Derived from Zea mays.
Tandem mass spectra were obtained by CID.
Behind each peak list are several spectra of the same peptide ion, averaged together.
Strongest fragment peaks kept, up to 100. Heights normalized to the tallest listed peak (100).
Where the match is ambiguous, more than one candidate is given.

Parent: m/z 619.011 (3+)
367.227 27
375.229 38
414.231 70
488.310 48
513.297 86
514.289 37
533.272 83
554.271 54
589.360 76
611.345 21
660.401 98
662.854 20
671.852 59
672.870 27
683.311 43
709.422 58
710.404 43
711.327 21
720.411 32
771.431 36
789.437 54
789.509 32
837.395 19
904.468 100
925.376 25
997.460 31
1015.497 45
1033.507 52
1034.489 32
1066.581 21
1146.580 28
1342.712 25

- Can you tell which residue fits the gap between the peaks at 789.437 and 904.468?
  They sit 115.031 apart, and that matches aspartate (D) (residue mass 115.027).

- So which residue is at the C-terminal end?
  R = arginine.

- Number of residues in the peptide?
  Peptide length = 18 residues.

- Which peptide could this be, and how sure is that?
  VVGSAVPVLEDEATLSLR, high

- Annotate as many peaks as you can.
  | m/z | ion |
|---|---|
| 375.229 | y3 |
| 488.310 | y4 |
| 589.360 | y5 |
| 660.401 | y6 |
| 789.437 | y7 |
| 904.468 | y8 |
| 1033.507 | y9 |
| 1146.580 | y10 |
| 1342.712 | y12 |
| 671.852 | y12(2+) |
| 414.231 | b5 |
| 513.297 | b6 |
| 709.422 | b8 |
| 1066.581 | b11 |
| 771.431 | y7-18 |
| 1015.497 | y9-18 |
| 662.854 | y12-18(2+) |
| 367.227 | internal-AVPV |
| 554.271 | internal-PVLED |
| 683.311 | internal-PVLEDE |